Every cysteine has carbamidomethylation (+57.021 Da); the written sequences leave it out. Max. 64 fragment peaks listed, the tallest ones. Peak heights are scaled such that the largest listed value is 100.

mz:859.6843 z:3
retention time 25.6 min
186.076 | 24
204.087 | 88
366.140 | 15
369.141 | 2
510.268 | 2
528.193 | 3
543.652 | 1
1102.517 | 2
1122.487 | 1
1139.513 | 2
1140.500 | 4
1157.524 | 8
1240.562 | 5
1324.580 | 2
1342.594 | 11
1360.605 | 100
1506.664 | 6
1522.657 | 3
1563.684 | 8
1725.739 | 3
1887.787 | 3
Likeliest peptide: unknown
Neutral mass: 2576.031 Da

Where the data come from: Sample species: Homo sapiens. The enzyme used for digestion was trypsin. Peptides were fragmented with CID and the spectra were recorded on Q Exactive HF.